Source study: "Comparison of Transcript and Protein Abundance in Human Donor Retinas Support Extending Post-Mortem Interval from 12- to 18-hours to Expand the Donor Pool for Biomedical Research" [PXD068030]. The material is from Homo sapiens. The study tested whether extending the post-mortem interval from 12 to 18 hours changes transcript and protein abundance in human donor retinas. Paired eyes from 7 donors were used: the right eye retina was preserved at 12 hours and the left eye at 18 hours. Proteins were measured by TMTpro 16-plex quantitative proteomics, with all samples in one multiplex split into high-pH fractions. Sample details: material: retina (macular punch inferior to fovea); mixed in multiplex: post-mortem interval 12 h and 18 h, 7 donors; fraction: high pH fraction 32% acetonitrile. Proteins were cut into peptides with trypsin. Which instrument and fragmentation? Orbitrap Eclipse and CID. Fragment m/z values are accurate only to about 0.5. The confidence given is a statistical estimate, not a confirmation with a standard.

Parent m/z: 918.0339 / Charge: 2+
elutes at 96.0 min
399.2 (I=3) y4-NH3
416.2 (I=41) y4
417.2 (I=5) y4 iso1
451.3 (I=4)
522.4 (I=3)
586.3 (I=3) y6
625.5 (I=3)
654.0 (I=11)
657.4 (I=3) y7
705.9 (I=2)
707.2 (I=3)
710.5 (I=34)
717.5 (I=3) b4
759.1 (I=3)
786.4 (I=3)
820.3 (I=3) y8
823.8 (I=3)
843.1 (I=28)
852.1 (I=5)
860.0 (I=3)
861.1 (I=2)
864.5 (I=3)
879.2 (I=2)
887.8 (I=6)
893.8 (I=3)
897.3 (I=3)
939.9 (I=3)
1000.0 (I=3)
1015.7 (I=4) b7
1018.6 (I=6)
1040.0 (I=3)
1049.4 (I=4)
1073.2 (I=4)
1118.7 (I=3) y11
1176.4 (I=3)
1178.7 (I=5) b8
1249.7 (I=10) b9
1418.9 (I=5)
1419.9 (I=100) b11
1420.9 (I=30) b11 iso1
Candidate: (tmtpro)-SLVIGLQYAGIPSVN
Assignment confidence: good, 90%
Modified residues: a TMTpro tag on the N-terminus | Formula: C78[13C]7H140N18[15N]2O24 | Mass error: +0.4 ppm | Explained intensity: 58% | Backbone bonds with an ion: 5 of 14 | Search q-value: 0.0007 | Peptide ends: one end was not made by the enzyme | Residues the ladder does not order: S1-I4, G5-Q7, G10-I11, P12-N15